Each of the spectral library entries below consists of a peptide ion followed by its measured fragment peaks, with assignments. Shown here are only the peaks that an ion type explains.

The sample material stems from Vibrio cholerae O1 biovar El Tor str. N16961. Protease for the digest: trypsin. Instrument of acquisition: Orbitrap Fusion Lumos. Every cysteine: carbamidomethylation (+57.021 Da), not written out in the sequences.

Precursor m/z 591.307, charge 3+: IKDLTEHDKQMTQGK
129.102 <100> = y1-H2O
147.112 <7> = y1
204.134 <12> = y2
242.186 <9> = b2
314.183 <4> = y3-H2O
315.165 <4> = y3-NH3
332.190 <4> = y3
357.213 <9> = b3
410.719 <4> = y7++
433.239 <8> = y4
536.764 <7> = y9++
553.611 <21> = y14+++
553.943 <27> = y14+++ M+1
564.281 <8> = y5
585.293 <4> = prec-H2O+++
651.806 <17> = y11++
692.342 <8> = y6
708.347 <24> = y12++
756.859 <9> = y13-H2O++
757.353 <16> = y13-NH3++
765.864 <89> = y13++
766.365 <98> = y13++ M+1
820.431 <4> = y7
820.908 <4> = y14-H2O++
821.415 <6> = y14-H2O++ M+1
829.911 <35> = y14++
935.457 <5> = y8
Conf.: secure, 99%

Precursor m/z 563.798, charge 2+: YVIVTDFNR
120.081 <1> = immonium F
136.076 <38> = immonium Y
175.119 <4> = y1
185.165 <13> = int(VI-CO)
201.124 <1> = int(VT)
213.160 <7> = int(VI)
235.144 <78> = a2
263.139 <49> = b2
272.136 <2> = y2-NH3
289.162 <1> = y2
367.186 <1> = y6-H2O++
376.224 <10> = b3
419.204 <2> = y3-NH3
423.727 <2> = y7-H2O++
436.231 <20> = y3
551.258 <9> = y4
635.280 <2> = y5-NH3
652.306 <56> = y5
733.365 <2> = y6-H2O
734.352 <2> = y6-NH3
751.374 <61> = y6
846.449 <2> = y7-H2O
847.436 <3> = y7-NH3
864.458 <100> = y7
963.527 <6> = y8
Conf.: secure, 99%

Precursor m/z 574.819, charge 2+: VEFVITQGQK
102.055 <5> = immonium E
120.081 <19> = immonium F
129.103 <5> = y1-H2O
147.113 <5> = y1
201.124 <71> = a2
219.150 <25> = int(FV-CO)
229.119 <90> = b2
247.145 <14> = int(FV)
249.124 <4> = int(EF-CO)
258.145 <2> = y2-NH3
275.172 <3> = y2
277.119 <4> = int(EF)
314.147 <2> = int(QGQ)
332.194 <18> = y3
358.177 <3> = b3-H2O
360.229 <2> = int(FVI)
376.188 <35> = b3
415.195 <4> = int(TQGQ)
442.241 <4> = y4-H2O
447.261 <5> = a4
460.252 <12> = y4
475.257 <6> = b4
544.273 <4> = y5-NH3
561.300 <55> = y5
656.374 <3> = y6-H2O
657.359 <5> = y6-NH3
674.384 <91> = y6
756.426 <3> = y7-NH3
773.453 <48> = y7
902.516 <2> = y8-H2O
903.497 <5> = y8-NH3
920.521 <100> = y8
1031.554 <4> = y9-H2O
1049.564 <15> = y9
Conf.: secure, 99%

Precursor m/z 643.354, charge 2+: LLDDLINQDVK
129.103 <4> = y1-H2O
130.087 <3> = y1-NH3
147.113 <8> = y1
199.181 <90> = a2
201.124 <4> = int(LD-CO)
227.176 <26> = b2
229.118 <6> = int(LD)
243.109 <4> = int(NQ)
246.182 <11> = y2
342.203 <11> = b3
344.146 <25> = int(LDD)
358.136 <10> = int(NQD)
361.209 <8> = y3
429.237 <5> = a4
439.220 <4> = b4-H2O
457.230 <23> = b4
471.223 <4> = int(INQD)
472.241 <4> = y4-NH3
489.267 <8> = y4
542.318 <7> = a5
570.311 <7> = b5
586.284 <7> = y5-NH3
603.310 <39> = y5
716.395 <36> = y6
829.479 <20> = y7
927.471 <2> = y8-NH3
944.506 <25> = y8
1041.522 <4> = y9-H2O
1042.508 <7> = y9-NH3
1059.533 <100> = y9
1172.617 <17> = y10
Conf.: secure, 99%